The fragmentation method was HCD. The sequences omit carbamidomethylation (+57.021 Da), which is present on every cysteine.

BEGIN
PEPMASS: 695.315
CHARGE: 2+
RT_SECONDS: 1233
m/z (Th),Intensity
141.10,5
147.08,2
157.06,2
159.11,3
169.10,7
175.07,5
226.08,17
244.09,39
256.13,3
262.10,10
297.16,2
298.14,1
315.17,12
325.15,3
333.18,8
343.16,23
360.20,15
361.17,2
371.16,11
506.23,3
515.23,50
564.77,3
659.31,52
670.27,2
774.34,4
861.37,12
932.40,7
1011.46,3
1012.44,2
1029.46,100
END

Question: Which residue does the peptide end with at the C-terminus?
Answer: Arginine, symbol R.

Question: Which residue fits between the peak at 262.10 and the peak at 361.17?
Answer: Peak-to-peak difference 99.07; matches valine (V), residue mass 99.07.

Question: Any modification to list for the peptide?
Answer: No modifications to list.

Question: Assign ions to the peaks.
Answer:
141.10	int(PA-CO)
147.08	a2
157.06	b2-H2O
169.10	int(PA)
175.07	b2
244.09	b3-H2O
256.13	int(PAS)
262.10	b3
333.18	a4
343.16	b4-H2O
360.20	y3
361.17	b4
371.16	int(PASD)
506.23	y10-H2O^2
515.23	y10^2
564.77	y11^2
659.31	y6
774.34	y7
861.37	y8
932.40	y9
1011.46	y10-H2O
1029.46	y10

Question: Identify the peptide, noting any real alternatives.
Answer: SSSVPASDPSDGQR
Estimated confidence: very high, 99%

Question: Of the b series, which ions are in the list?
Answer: b2, b3 and b4.

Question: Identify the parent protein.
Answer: DNA polymerase subunit gamma-1 (POLG, P54098), residues 27 to 40.